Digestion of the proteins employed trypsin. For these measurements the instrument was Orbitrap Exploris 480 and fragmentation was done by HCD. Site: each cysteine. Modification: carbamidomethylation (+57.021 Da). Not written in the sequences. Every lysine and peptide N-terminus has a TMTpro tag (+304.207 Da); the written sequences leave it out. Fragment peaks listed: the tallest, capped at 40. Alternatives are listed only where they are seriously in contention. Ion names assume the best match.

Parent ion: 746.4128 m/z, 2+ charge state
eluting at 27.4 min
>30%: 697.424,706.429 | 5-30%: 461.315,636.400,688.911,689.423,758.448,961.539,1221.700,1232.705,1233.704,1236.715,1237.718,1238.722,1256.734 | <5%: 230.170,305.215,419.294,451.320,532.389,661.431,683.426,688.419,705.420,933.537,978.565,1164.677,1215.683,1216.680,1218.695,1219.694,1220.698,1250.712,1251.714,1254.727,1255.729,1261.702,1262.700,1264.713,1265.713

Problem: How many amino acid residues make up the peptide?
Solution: Residues: 8.

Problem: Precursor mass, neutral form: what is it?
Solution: 1490.811 Da = 2 × (m/z − 1.00728).

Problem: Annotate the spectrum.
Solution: 305.215 (tag ion) | 451.320 (y1+) | 461.315 (b1+) | 532.389 (a2+) | 636.400 (y4+) | 661.431 (a3+) | 689.423 (b3+) | 697.424 (parent-H3PO4++) | 705.420 (y5-H3PO4+) | 758.448 (b4-H3PO4+) | 933.537 (y7-H3PO4+)

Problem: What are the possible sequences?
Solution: RVES[Phospho]GGAK [99%]

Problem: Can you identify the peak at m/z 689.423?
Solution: The m/z 689.423 peak is b3+, meaning the first 3 residues (RVE), charge 1+.

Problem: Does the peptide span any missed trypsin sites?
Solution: No cut occurred after R1, so the count is 1.

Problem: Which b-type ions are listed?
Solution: b1 and b3.

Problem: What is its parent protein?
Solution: Protein CASC3 (CASC3, O15234), residues 63 to 70.